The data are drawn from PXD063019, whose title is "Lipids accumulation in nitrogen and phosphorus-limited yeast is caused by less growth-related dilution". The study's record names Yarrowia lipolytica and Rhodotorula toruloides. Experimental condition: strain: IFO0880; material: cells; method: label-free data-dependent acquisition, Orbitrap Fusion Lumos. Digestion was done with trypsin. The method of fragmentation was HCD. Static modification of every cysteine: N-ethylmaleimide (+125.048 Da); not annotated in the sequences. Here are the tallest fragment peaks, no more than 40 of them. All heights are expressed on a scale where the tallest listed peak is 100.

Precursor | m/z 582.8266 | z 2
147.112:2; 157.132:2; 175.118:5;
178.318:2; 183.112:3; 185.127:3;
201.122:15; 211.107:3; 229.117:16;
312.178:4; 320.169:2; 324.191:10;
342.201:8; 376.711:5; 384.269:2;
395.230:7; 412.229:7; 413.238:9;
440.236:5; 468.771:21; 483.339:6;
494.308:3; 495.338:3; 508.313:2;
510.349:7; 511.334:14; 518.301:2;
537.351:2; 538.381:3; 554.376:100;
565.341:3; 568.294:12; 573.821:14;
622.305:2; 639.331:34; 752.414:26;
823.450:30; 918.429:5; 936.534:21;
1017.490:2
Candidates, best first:
1. EVLALAQQHR (prob. 99%)
PTMs: none
Mass error: -2.1 ppm
Share of listed intensity explained: 63%
Measured neutral mass: 1163.639 Da
Fragment annotation: internal LA-CO (157.132) | y1 (175.118) | internal LA (185.127) | a2 (201.122) | b2-H2O (211.107) | b2 (229.117) | y2 (312.178) | y5++ (320.169) | b3-H2O (324.191) | b3 (342.201) | y6++ (376.711) | b4-H2O (395.230) | y7++ (412.229) | b4 (413.238) | y3 (440.236) | y8++ (468.771) | b5-H2O (508.313) | y9++ (518.301) | y4 (568.294) | prec-H2O++ (573.821) | y5-NH3 (622.305) | y5 (639.331) | y6 (752.414) | y7 (823.450) | y8 (936.534)